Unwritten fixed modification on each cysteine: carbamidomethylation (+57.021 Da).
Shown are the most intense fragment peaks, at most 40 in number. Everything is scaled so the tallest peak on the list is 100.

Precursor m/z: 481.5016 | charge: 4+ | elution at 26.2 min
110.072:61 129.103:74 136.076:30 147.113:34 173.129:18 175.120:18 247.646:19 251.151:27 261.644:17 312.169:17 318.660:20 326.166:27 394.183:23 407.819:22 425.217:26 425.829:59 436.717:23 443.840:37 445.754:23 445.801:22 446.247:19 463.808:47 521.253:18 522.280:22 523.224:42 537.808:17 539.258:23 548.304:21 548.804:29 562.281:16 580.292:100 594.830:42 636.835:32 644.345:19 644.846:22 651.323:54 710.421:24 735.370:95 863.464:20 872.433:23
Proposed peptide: KHGAGAEISTVHPEQYAK [90%]
PTMs: none | Molecular formula: C84H131N25O27 | Explained intensity: 48% | Backbone bonds with an ion: 6 of 17 | Protein's organism: Homo sapiens | Residues whose order the peaks leave open: K1-A6, S9-V11, P13-A17
Peaks accounted for:
  580.29 y10²⁺
  735.37 y6
  129.10 y1-H2O
  110.07 imm H
  651.32 b7
  147.11 y1
  636.84 y11²⁺
  136.08 imm Y
  326.17 b7²⁺
  425.22 internal STVH
  872.43 y7
  436.72 y7²⁺
  522.28 b6
  261.64 b6²⁺

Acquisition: In terms of species, the sample is from Homo sapiens. MS/MS fragmentation: HCD.